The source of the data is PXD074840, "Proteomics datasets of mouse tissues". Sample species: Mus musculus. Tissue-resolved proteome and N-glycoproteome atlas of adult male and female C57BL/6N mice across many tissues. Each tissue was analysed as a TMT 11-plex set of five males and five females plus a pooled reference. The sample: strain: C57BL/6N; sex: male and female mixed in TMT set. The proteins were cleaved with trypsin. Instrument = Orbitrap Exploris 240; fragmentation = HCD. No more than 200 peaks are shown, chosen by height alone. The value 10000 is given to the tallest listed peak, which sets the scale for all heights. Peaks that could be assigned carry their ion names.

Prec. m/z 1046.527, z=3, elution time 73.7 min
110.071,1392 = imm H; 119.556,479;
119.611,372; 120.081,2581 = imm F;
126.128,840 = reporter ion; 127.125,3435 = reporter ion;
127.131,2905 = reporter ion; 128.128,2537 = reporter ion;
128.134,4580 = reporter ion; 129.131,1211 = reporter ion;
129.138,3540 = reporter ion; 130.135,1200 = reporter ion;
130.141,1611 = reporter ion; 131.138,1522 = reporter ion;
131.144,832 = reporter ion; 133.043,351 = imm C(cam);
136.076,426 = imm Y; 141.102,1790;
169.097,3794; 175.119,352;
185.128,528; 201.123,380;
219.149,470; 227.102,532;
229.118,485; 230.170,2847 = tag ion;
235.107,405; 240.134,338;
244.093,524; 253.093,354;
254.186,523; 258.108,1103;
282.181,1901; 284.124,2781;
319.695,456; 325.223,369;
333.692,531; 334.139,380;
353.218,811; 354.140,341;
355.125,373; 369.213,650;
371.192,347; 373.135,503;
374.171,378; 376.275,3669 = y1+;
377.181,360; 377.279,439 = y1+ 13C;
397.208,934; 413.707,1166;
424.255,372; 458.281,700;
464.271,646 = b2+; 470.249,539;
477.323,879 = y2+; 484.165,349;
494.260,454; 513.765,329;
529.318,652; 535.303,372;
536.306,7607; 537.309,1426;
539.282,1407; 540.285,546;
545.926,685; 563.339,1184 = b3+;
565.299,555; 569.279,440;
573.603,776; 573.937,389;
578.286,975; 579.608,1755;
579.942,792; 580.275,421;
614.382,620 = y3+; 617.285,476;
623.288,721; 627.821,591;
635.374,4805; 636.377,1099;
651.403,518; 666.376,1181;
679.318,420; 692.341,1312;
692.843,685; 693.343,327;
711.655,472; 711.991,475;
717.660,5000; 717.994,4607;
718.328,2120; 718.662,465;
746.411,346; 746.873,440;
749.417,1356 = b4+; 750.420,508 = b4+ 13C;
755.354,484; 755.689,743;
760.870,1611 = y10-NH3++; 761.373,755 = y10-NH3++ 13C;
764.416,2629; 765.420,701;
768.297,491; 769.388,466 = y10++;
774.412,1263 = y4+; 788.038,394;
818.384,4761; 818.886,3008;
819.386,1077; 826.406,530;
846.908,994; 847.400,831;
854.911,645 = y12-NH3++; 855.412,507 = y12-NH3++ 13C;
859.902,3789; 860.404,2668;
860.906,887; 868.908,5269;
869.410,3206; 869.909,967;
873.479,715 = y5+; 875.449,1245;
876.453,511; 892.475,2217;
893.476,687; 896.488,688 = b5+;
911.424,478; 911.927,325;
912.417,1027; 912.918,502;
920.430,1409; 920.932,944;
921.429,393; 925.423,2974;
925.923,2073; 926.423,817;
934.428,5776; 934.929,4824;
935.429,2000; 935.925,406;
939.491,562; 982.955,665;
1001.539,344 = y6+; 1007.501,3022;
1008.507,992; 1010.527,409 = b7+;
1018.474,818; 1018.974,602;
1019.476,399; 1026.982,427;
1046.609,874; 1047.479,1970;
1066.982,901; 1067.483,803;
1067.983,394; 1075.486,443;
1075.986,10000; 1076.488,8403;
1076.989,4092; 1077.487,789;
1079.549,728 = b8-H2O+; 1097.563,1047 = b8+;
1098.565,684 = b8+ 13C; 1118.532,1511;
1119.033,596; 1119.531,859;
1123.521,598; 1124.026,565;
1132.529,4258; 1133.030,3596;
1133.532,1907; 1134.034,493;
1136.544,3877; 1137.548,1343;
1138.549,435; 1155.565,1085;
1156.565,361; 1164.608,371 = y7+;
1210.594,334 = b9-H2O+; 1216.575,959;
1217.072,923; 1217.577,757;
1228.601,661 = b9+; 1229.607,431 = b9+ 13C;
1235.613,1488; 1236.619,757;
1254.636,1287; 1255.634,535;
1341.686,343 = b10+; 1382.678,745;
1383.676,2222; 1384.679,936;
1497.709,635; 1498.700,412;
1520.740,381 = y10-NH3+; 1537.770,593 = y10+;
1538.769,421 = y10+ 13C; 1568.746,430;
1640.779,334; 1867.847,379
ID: [TMT6plex]-YAVWFGGSMLASTPEFYQVC[Carbamidomethyl]HTK[TMT6plex] - fairly high
Molecular formula: C140[13C]8H215N31[15N]2O38S2; Share of listed intensity explained: 21%; Bonds covered: 16 of 22; Organism: Mus musculus; Neutral mass: 3136.559 Da; Stretches of unproven order: Y1-A2, A11-T13, P14-F16